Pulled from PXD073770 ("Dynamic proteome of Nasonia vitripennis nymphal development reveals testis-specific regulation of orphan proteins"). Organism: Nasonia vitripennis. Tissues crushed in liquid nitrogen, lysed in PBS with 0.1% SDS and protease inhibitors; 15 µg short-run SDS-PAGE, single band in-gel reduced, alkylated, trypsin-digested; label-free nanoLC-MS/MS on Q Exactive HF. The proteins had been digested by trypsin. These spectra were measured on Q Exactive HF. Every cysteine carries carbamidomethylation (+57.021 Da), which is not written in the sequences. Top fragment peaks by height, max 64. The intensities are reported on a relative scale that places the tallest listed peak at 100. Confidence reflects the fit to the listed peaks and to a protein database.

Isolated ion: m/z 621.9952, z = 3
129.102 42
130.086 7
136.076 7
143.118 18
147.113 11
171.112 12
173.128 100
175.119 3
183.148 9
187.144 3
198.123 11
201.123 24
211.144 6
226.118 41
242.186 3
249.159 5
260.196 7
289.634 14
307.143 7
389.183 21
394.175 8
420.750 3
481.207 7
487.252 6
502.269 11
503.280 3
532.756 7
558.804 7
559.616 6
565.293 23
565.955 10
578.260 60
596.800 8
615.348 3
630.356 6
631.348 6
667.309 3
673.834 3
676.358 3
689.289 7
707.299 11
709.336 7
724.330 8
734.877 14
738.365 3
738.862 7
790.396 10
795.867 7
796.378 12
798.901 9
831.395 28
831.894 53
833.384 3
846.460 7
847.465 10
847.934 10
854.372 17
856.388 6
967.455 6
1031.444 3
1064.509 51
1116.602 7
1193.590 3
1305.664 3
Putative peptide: VAPQYLKPLFEPSSCK (very high, 99%)
Modifications: only the fixed ones; Elemental formula: C86H134N20O24S; Theoretical neutral mass: 1862.9601 Da; Error: +2.0 ppm; Bond coverage: 13 of 15; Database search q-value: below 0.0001; Protein match: Presequence protease, mitochondrial (100120144, A0A7M7G4T9); Location: 970-985; Protein's organism: Nasonia vitripennis; Neutral mass: 1862.964 Da
Ions assigned: 147.11 -> y1, 307.14 -> y2, 394.18 -> y3, 481.21 -> y4, 578.26 -> y5, 289.63 -> y5^2, 707.30 -> y6, 854.37 -> y7, 967.46 -> y8, 1064.51 -> y9, 532.76 -> y9^2, 596.80 -> y10^2, 734.88 -> y12^2, 798.90 -> y13^2, 565.29 -> y14^3, 171.11 -> b2, 129.10 -> y1-18, 130.09 -> y1-17, 689.29 -> y6-18, 790.40 -> y13-17^2, 143.12 -> a2, 389.18 -> int PQY, 487.25 -> int PLFE, 502.27 -> int PQYL, 630.36 -> int PQYLK, 136.08 -> Imm-Y